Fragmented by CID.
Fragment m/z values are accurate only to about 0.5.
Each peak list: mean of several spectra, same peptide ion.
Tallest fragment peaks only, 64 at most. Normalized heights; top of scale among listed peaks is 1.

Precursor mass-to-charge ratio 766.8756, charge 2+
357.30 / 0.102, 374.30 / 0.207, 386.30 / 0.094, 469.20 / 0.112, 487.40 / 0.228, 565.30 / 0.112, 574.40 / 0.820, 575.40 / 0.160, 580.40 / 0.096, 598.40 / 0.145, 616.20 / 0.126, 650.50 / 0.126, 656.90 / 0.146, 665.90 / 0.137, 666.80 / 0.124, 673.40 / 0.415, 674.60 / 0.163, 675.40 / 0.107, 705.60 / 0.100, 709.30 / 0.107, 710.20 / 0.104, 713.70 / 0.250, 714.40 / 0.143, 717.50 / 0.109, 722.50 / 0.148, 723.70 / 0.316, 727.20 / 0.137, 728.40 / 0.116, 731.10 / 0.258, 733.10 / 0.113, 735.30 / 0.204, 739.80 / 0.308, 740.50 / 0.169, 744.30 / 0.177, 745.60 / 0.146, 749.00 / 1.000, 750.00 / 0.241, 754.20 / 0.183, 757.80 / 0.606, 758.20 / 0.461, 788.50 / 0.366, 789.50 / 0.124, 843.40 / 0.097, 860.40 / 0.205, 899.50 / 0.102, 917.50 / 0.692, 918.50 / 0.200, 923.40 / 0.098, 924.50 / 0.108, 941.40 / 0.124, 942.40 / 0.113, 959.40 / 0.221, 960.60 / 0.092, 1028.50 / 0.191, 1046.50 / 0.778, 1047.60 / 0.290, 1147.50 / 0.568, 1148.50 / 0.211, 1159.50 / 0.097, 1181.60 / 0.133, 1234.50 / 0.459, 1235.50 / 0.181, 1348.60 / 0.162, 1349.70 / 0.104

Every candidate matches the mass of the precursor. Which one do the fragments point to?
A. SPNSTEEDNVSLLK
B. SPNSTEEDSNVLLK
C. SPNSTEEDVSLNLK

Selected: C, SPNSTEEDVSLNLK. Number of matched b and y ions: 15 for A, 15 for B and 17 for C.

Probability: 99%
Matched peaks: 357.30 = y3-NH3; 374.30 = y3; 386.30 = b4; 469.20 = b5-H2O; 487.40 = y4; 574.40 = y5; 575.40 = y5 iso1; 616.20 = b6; 673.40 = y6; 674.60 = y6 iso1; 723.70 = y13^2; 757.80 = prec-H2O^2; 788.50 = y7; 789.50 = y7 iso1; 843.40 = b8-NH3; 860.40 = b8; 899.50 = y8-H2O; 917.50 = y8; 918.50 = y8 iso1; 941.40 = b9-H2O; 959.40 = b9; 960.60 = b9 iso1; 1028.50 = b10-H2O; 1046.50 = y9 or b10; 1147.50 = y10; 1148.50 = y10 iso1; 1159.50 = b11; 1234.50 = y11; 1235.50 = y11 iso1; 1348.60 = y12; 1349.70 = y12 iso1